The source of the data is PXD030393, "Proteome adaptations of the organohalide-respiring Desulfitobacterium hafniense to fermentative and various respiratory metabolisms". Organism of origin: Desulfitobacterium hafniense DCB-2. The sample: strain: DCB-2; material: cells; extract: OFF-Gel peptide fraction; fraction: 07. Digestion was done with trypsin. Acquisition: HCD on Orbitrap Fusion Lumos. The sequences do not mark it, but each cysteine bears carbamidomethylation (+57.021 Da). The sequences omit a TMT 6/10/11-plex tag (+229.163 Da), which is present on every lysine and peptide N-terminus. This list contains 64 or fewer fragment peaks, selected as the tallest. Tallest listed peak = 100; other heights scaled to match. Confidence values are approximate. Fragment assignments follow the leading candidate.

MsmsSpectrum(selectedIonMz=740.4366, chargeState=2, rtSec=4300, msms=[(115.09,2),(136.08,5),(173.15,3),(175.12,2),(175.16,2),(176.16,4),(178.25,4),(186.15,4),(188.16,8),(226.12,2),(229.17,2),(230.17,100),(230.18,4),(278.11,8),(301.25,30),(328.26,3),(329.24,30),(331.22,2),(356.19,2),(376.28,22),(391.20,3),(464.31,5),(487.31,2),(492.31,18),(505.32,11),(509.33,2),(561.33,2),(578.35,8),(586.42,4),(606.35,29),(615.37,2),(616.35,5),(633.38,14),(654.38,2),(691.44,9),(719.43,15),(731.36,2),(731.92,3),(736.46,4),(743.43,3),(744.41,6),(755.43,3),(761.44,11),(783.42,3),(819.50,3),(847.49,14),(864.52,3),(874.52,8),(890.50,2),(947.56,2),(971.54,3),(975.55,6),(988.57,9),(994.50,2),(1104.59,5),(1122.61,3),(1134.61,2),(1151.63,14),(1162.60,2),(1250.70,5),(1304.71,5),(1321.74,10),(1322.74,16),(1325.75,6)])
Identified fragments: y1 +K at 376.28; y2 +E at 505.32; y3 +Q at 633.38; y4 +Q at 761.44; y5 +L at 874.52; y6 +N at 988.57; y7 +Y at 1151.63; b1 +V at 329.24; b2 +Y at 492.31; b3 +N at 606.35; b4 +L at 719.43; b5 +Q at 847.49; b6 +Q at 975.55; b7 +E at 1104.59; y2-H2O at 487.31; y3-H2O at 615.37; y3-NH3 at 616.35; y4-H2O at 743.43; y4-NH3 at 744.41; y6-NH3 at 971.54; y7-NH3 at 1134.61; a1 at 301.25; a2 at 464.31; a3 at 578.35; a4 at 691.44; a5 at 819.50; a6 at 947.56; prec-NH3^2 at 731.92; YN internal at 278.11; NLQ internal at 356.19; YNL internal at 391.20; Y immonium at 136.08; whole tag at 230.17
Best hit: VYNLQQEK
Conf.: almost certain, 99%
Chemical formula: C61[13C]8H112N14[15N]2O19
Monoisotopic mass: 1478.8499 Da
Share of listed intensity explained: 78%
Backbone bonds with an ion: 7 of 7
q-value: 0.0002
Organism: Desulfitobacterium hafniense
Measured neutral mass: 1478.859 Da
Order not shown by the fragments: none